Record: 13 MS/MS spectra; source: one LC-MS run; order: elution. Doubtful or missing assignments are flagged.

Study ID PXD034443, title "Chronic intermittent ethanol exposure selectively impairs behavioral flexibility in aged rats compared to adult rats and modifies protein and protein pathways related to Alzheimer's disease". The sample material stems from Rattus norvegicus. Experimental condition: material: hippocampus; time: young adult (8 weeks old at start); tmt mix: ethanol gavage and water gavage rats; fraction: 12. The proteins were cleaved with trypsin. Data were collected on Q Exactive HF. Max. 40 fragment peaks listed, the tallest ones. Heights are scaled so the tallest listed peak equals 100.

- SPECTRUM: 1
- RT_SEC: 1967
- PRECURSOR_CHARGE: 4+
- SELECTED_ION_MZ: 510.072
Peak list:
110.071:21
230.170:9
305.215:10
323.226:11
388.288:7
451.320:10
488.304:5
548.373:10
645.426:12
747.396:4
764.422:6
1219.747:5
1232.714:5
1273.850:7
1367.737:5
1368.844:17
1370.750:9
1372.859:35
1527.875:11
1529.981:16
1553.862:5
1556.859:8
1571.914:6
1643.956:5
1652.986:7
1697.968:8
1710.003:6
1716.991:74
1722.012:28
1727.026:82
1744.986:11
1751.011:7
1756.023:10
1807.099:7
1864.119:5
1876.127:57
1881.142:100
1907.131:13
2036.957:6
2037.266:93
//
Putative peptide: (+304.21)-ESSRPVK(+304.21)PPK(+304.21) [0.90]
Modifications: a TMTpro tag on the N-terminus, a TMTpro tag on K7 and a TMTpro tag on K10
Theoretical neutral mass: 2036.2564 Da
Share of listed intensity explained: 20%
Neutral mass: 2036.259 Da
Order not shown by the fragments: E1-R4, P5-K7
Peak annotations:
305.215	intact tag
451.320	y1
548.373	y2
645.426	y3
747.396	b4-NH3
764.422	b4
1273.850	y6
2037.266	parent

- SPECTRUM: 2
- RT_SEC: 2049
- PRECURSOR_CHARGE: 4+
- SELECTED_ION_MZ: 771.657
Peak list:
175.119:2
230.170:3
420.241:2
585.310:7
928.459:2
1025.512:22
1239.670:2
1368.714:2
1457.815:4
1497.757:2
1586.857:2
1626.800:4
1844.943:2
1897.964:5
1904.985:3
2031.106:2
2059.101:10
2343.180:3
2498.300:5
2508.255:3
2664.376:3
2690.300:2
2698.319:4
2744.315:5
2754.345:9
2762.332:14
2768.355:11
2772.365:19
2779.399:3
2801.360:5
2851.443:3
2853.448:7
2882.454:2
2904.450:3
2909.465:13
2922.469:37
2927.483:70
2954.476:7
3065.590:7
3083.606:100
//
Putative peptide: (+304.21)-DK(+304.21)EEEEEEK(+304.21)PGTGQPAGANR [0.90]
Modifications: a TMTpro tag on the N-terminus, a TMTpro tag on K2 and a TMTpro tag on K9
Theoretical neutral mass: 3082.5989 Da
Share of listed intensity explained: 41%
Neutral mass: 3082.599 Da
Order not shown by the fragments: K2-E5, G11-Q14, P15-N19
Peak annotations:
175.119	y1
420.241	b1
585.310	y6
928.459	y10
1025.512	y11
1239.670	b5
1368.714	b6
1457.815	y12
1497.757	b7
1586.857	y13
1626.800	b8
1844.943	y15
2031.106	a9
2059.101	b9
2664.376	y19
3083.606	parent

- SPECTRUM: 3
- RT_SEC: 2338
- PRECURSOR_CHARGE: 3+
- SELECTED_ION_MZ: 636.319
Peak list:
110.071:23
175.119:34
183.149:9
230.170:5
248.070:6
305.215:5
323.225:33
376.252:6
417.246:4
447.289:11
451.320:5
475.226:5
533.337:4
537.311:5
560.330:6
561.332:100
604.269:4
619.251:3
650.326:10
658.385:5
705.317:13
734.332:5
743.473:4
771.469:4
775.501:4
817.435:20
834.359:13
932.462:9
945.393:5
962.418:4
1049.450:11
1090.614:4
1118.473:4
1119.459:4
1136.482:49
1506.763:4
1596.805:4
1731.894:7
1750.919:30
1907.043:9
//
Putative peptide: (+304.21)-AANPISSQETENADR [0.99]
Modifications: a TMTpro tag on the N-terminus
Theoretical neutral mass: 1905.9353 Da
Share of listed intensity explained: 58%
Neutral mass: 1905.935 Da
Order not shown by the fragments: N12-D14
Peak annotations:
175.119	y1
305.215	intact tag
376.252	b1
447.289	b2
475.226	y4
533.337	a3
561.332	b3
604.269	y5
658.385	b4
705.317	y6
743.473	a5
771.469	b5
834.359	y7
945.393	y8-NH3
962.418	y8
1049.450	y9
1118.473	y10-H2O
1119.459	y10-NH3
1136.482	y10

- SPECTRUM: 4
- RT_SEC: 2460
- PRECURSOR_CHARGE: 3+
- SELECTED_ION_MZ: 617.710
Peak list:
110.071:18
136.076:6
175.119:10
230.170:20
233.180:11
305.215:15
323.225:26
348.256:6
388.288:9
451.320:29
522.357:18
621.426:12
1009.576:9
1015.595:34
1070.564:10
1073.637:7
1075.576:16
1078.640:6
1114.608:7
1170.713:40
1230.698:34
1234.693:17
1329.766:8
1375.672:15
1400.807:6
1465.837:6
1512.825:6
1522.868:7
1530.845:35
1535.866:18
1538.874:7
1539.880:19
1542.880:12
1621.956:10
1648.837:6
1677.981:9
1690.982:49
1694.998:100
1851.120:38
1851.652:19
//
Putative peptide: (+304.21)-K(+304.21)YTNDVAK(+304.21) [0.99]
Modifications: a TMTpro tag on the N-terminus, a TMTpro tag on K1 and a TMTpro tag on K8
Theoretical neutral mass: 1850.1083 Da
Share of listed intensity explained: 24%
Neutral mass: 1850.108 Da
Order not shown by the fragments: Y2-D5
Peak annotations:
136.076	imm. Y
305.215	intact tag
451.320	y1
522.357	y2
621.426	y3
1114.608	y7
1230.698	b5
1329.766	b6
1400.807	b7
1851.120	parent

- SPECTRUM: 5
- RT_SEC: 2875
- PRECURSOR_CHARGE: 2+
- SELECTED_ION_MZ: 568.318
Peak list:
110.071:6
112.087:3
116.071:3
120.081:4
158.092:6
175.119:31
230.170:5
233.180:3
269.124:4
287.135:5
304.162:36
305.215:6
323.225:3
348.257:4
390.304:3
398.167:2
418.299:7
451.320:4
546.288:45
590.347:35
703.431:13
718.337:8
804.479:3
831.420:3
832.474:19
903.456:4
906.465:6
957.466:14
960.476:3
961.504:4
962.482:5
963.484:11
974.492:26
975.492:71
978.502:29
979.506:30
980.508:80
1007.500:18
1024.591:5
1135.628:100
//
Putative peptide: (+304.21)-IGDIEER [0.98]
Modifications: a TMTpro tag on the N-terminus
Theoretical neutral mass: 1134.6205 Da
Share of listed intensity explained: 48%
Neutral mass: 1134.621 Da
Order not shown by the fragments: G2-D3
Peak annotations:
112.087	imm. R-NH3
158.092	y1-NH3
175.119	y1
287.135	y2-NH3
304.162	y2
305.215	intact tag
390.304	a1
418.299	b1
546.288	y4
590.347	b3
703.431	b4
718.337	y6
804.479	a5
832.474	b5
1135.628	parent

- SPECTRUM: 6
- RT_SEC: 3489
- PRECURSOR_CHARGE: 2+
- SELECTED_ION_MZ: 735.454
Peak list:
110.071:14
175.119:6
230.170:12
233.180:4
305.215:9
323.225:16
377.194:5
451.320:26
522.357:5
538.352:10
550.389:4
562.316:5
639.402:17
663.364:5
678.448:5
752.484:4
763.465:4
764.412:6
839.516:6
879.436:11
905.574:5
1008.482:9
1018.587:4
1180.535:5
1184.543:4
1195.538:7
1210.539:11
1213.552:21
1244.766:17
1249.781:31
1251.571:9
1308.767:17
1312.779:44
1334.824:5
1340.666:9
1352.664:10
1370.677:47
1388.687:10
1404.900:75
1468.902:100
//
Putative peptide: (+304.21)-M(+15.99)LNIQVK(+304.21) [0.40] / (+304.21)-M(+15.99)LGAVQVK(+304.21) [0.30]
Neutral mass: 1468.893 Da
Peak annotations under the best match:
305.215	intact tag
451.320	y1
550.389	y2
678.448	y3
905.574	y5

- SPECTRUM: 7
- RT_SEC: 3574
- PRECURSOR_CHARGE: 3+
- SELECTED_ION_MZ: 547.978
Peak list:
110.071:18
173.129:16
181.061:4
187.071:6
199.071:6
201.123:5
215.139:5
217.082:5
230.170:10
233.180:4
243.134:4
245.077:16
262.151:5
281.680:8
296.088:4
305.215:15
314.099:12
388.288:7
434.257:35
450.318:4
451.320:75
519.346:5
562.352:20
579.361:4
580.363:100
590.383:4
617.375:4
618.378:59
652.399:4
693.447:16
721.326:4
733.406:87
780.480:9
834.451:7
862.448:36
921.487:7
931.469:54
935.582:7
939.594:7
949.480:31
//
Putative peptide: (+304.21)-ELADESLEK(+304.21) [0.99]
Modifications: a TMTpro tag on the N-terminus and a TMTpro tag on K9
Theoretical neutral mass: 1640.9118 Da
Share of listed intensity explained: 86%
Neutral mass: 1640.912 Da
Order not shown by the fragments: L2-A3
Peak annotations:
173.129	int SL-CO
187.071	int AD
199.071	int ES-H2O
201.123	int SL
215.139	int LE-CO
217.082	int ES
243.134	int LE
245.077	int DE
281.680	y2-H2O++
305.215	intact tag
434.257	b1
451.320	y1
519.346	a2
562.352	y2-H2O
580.363	y2
590.383	a3
618.378	b3
693.447	y3
733.406	b4
780.480	y4
834.451	a5
862.448	b5
921.487	a6
931.469	b6-H2O
949.480	b6

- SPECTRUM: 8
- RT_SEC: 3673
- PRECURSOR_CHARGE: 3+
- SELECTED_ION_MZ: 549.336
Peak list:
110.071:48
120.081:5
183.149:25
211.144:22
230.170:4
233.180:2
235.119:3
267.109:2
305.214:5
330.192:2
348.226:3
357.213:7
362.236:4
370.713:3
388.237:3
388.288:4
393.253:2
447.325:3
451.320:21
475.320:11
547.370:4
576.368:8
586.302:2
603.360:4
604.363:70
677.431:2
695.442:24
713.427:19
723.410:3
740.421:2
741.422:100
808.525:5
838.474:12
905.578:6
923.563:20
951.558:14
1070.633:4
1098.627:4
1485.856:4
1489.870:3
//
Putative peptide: (+304.21)-GLEHPLFPK(+304.21) [0.99]
Modifications: a TMTpro tag on the N-terminus and a TMTpro tag on K9
Theoretical neutral mass: 1644.9849 Da
Share of listed intensity explained: 91%
Neutral mass: 1644.986 Da
Order not shown by the fragments: none
Peak annotations:
110.071	imm. H
120.081	imm. F
183.149	int PL-CO
211.144	int PL
235.119	int HP
267.109	int EH
305.214	intact tag
348.226	y3++
362.236	b1
447.325	a2
451.320	y1
475.320	b2
576.368	a3
604.363	b3
677.431	y3-H2O
695.442	y3
713.427	a4
723.410	b4-H2O
741.422	b4
808.525	y4
838.474	b5
905.578	y5
923.563	a6
951.558	b6
1070.633	a7
1098.627	b7

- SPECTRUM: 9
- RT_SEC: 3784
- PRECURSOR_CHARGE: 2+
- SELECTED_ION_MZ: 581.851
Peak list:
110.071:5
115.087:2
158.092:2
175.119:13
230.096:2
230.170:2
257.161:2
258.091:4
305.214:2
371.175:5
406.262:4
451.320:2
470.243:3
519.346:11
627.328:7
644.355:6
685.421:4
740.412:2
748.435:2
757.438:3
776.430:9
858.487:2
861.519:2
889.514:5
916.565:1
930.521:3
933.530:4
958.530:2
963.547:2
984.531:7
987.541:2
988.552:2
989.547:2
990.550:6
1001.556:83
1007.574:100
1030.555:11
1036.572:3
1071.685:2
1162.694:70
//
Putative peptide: (+304.21)-TLPC(+57.02)LVR [0.99]
Modifications: a TMTpro tag on the N-terminus and carbamidomethylation on C4
Theoretical neutral mass: 1161.6865 Da
Share of listed intensity explained: 35%
Neutral mass: 1161.687 Da
Order not shown by the fragments: P3-C4
Peak annotations:
158.092	y1-NH3
175.119	y1
257.161	y2-NH3
305.214	intact tag
406.262	b1
519.346	b2
627.328	y5-NH3
644.355	y5
740.412	y6-NH3
748.435	a4
757.438	y6
776.430	b4
861.519	a5
889.514	b5
1162.694	parent

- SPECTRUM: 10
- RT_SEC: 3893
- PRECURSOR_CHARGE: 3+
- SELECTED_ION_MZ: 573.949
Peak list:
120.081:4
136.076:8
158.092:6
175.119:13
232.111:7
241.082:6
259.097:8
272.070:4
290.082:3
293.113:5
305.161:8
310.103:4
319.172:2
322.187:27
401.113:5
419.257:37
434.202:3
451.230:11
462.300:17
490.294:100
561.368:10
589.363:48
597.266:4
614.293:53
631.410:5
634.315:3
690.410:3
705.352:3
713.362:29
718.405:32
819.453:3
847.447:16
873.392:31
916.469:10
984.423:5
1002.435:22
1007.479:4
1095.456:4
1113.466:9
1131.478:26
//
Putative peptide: (+304.21)-NAVEEC(+57.02)VYEFR [0.99]
Modifications: a TMTpro tag on the N-terminus and carbamidomethylation on C6
Theoretical neutral mass: 1718.8259 Da
Share of listed intensity explained: 91%
Neutral mass: 1718.825 Da
Order not shown by the fragments: none
Peak annotations:
120.081	imm. F
136.076	imm. Y
158.092	y1-NH3
175.119	y1
272.070	int EC(+57.02)-H2O
290.082	int EC(+57.02)
293.113	int YE
305.161	y2-NH3
322.187	y2
419.257	b1
434.202	y3-NH3
451.230	y3
462.300	a2
490.294	b2
561.368	a3
589.363	b3
597.266	y4-NH3
614.293	y4
690.410	a4
713.362	y5
718.405	b4
819.453	a5
847.447	b5
873.392	y6
984.423	y7-H2O
1002.435	y7
1007.479	b6
1113.466	y8-H2O
1131.478	y8

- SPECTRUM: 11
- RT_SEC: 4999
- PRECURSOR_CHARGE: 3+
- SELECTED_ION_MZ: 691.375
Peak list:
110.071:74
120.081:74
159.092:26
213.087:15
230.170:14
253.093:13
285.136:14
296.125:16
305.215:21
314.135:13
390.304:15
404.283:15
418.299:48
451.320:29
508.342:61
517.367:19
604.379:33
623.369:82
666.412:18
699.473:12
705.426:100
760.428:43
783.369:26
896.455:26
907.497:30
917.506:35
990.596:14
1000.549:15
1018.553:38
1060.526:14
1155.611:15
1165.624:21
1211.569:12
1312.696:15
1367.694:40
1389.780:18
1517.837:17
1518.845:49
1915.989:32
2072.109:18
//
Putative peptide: (+304.21)-IWTPDTFFHNGK(+304.21) isolated at M+1 [0.90]
Modifications: a TMTpro tag on the N-terminus and a TMTpro tag on K12
Theoretical neutral mass: 2070.1184 Da
Share of listed intensity explained: 56%
Neutral mass: 2071.103 Da (M+1 peak)
Order not shown by the fragments: P4-D5, H9-N10
Peak annotations:
110.071	imm. H
120.081	imm. F
159.092	imm. W
213.087	int PD
285.136	int FH
296.125	int TPD-H2O
305.215	intact tag
314.135	int TPD
390.304	a1
418.299	b1
451.320	y1
508.342	y2
604.379	b2
705.426	b3
917.506	b5
1000.549	b6-H2O
1018.553	b6
1165.624	b7
1312.696	b8

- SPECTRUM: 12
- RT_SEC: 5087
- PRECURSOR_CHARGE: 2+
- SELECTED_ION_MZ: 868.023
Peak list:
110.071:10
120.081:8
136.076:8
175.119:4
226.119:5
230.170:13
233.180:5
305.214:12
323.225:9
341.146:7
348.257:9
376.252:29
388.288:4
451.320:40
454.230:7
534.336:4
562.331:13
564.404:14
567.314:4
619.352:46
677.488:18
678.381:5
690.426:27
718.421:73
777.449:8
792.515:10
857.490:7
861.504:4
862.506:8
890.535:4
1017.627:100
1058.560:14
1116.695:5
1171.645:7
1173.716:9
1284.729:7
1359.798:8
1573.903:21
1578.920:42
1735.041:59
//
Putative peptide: (+304.21)-AWGVPQDLIK(+304.21) [0.99]
Modifications: a TMTpro tag on the N-terminus and a TMTpro tag on K10
Theoretical neutral mass: 1734.0325 Da
Share of listed intensity explained: 77%
Neutral mass: 1734.031 Da
Order not shown by the fragments: P5-Q6
Peak annotations:
226.119	int PQ
305.214	intact tag
341.146	int PQD
348.257	a1
376.252	b1
451.320	y1
454.230	int PQDL
534.336	a2
562.331	b2
564.404	y2
567.314	int PQDLI
619.352	b3
677.488	y3
690.426	a4
718.421	b4
792.515	y4
1017.627	y6
1058.560	b7
1116.695	y7
1171.645	b8
1173.716	y8
1284.729	b9
1359.798	y9
1735.041	parent

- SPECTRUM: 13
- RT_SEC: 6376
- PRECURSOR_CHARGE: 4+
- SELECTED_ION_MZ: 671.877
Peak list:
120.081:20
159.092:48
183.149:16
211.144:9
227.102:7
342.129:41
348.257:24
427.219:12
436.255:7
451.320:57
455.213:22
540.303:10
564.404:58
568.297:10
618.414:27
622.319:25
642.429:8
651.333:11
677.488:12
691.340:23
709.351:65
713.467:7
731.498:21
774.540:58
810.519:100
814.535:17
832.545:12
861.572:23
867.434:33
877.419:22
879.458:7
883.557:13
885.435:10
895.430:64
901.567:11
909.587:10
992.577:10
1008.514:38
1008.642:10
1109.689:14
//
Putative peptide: (+304.21)-MGESWIPEDLLTFSPILK(+304.21) [0.99]
Modifications: a TMTpro tag on the N-terminus and a TMTpro tag on K18
Theoretical neutral mass: 2683.4792 Da
Share of listed intensity explained: 69%
Neutral mass: 2683.479 Da
Order not shown by the fragments: G2-E3, P7-L11
Peak annotations:
120.081	imm. F
159.092	imm. W
183.149	int IP-CO
211.144	int IP
227.102	int PE
342.129	int PED
436.255	b1
451.320	y1
455.213	int IPED
564.404	y2
568.297	int PEDLL
622.319	b3
677.488	y3
691.340	b4-H2O
709.351	b4
774.540	y4
861.572	y5
867.434	a5
877.419	b5-H2O
895.430	b5
1008.514	b6
1008.642	y6
1109.689	y7
Probably co-isolated: (+304.21)-SLLLTC(+57.02)LVPAGLLALR/3 at m/z 672.09, with b3 618.414, y6 642.429, y7 713.467, b4 731.498, y8 810.519, b5 832.545, y9 909.587, b6 992.577